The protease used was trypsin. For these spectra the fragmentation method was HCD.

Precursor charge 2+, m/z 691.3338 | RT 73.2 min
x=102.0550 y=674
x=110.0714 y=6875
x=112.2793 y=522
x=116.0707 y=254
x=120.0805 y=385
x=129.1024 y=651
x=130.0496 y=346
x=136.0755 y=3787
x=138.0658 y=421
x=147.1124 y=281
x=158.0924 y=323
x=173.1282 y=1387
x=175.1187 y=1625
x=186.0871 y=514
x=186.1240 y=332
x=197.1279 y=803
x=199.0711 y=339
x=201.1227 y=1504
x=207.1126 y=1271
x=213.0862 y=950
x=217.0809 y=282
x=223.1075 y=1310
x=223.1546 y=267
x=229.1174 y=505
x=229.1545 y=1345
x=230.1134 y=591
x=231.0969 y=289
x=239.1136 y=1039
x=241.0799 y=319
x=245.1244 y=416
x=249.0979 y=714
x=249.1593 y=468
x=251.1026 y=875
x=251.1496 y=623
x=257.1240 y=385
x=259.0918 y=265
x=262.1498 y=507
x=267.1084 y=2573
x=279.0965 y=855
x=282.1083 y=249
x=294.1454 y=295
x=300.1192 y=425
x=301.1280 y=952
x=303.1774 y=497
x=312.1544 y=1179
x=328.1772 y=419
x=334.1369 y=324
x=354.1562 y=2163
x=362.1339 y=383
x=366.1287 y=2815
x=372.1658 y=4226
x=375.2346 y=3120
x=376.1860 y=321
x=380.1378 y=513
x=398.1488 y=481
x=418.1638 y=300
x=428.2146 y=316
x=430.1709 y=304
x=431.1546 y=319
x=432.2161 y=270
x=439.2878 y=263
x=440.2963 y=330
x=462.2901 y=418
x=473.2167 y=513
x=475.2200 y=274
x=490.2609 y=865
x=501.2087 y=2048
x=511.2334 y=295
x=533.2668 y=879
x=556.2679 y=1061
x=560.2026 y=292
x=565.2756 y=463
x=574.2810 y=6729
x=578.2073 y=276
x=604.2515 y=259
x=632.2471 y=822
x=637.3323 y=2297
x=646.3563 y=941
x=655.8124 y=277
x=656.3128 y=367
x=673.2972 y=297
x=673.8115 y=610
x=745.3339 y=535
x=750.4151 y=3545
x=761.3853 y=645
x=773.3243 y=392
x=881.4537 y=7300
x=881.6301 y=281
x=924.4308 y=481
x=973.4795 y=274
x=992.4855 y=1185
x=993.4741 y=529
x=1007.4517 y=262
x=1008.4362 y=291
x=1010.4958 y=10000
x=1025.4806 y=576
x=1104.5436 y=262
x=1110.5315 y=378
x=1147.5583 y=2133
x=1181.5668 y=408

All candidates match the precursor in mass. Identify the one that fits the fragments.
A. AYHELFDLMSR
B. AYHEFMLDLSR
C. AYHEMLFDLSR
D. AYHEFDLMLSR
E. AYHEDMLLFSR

The answer is C, AYHEMLFDLSR.

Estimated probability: 0.99
Marked peaks: 102.0550 E immonium, 110.0714 H immonium, 120.0805 F immonium, 136.0755 Y immonium, 158.0924 y1-NH3, 173.1282 int(LS-CO), 175.1187 y1, 201.1227 int(LS), 207.1126 a2, 229.1174 int(DL), 239.1136 int(HE-CO), 245.1244 y2-NH3, 249.0979 int(HE-H2O), 262.1498 y2, 267.1084 int(HE), 301.1280 int(YH), 354.1562 b3-H2O, 372.1658 b3, 375.2346 y3, 376.1860 int(LFD), 380.1378 int(HEM-H2O), 398.1488 int(HEM), 430.1709 int(YHE), 473.2167 a4, 490.2609 y4, 501.2087 b4, 511.2334 int(HEML), 565.2756 y9-H2O^2, 574.2810 y9^2, 604.2515 a5, 632.2471 b5, 637.3323 y5, 655.8124 y10^2, 656.3128 y10^2 isotope, 745.3339 b6, 750.4151 y6, 881.4537 y7, 992.4855 y8-H2O, 993.4741 y8-NH3, 1010.4958 y8, 1147.5583 y9